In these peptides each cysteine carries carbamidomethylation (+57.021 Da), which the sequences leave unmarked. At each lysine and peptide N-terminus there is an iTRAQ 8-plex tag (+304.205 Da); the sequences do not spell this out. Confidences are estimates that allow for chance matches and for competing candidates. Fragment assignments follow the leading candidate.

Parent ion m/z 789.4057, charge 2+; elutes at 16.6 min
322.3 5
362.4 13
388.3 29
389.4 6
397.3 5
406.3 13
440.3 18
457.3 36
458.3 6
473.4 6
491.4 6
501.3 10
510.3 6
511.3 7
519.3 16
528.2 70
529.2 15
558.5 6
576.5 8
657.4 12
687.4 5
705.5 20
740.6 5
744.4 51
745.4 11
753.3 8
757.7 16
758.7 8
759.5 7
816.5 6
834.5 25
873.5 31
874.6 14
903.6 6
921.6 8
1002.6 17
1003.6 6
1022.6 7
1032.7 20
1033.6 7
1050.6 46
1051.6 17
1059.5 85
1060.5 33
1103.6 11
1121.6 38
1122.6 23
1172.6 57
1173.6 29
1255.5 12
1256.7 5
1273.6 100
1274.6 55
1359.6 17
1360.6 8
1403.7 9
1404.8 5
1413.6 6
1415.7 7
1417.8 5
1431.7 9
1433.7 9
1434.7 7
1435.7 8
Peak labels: 457.3 [y4], 528.2 [y5], 657.4 [y6], 744.4 [y7], 873.5 [y8], 1002.6 [y9], 1059.5 [y10], 1172.6 [y11], 406.3 [b1], 519.3 [b2], 576.5 [b3], 705.5 [b4], 834.5 [b5], 921.6 [b6], 1050.6 [b7], 1121.6 [b8], 1403.7 [b11], 440.3 [y4-NH3], 510.3 [y5-H2O], 511.3 [y5-NH3], 501.3 [b2-H2O], 558.5 [b3-H2O], 687.4 [b4-H2O], 816.5 [b5-H2O], 903.6 [b6-H2O], 1032.7 [b7-H2O], 1103.6 [b8-H2O], 491.4 [a2], 1022.6 [a7], 458.3 [y4 isotope], 529.2 [y5 isotope], 745.4 [y7 isotope], 874.6 [y8 isotope], 1003.6 [y9 isotope], 1033.6 [b7-H2O isotope], 1051.6 [b7 isotope], 1060.5 [y10 isotope], 1122.6 [b8 isotope], 1173.6 [y11 isotope], 1404.8 [b11 isotope]
Match: TLGEESEAPGQR (high)
Chemical formula: C58[13C]7H108N19[15N]O25 | Precursor error: -2.0 ppm | Matched intensity: 70% | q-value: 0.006 | Neutral mass: 1576.797 Da | Specificity: one end was not made by the enzyme | Residues the ladder does not order: P9-Q11

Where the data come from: The specimen is from Rattus rattus. The proteins underwent trypsin digestion. Acquisition: CID on LTQ Orbitrap Velos. Fragment masses are of low resolution, good to about 0.5 m/z.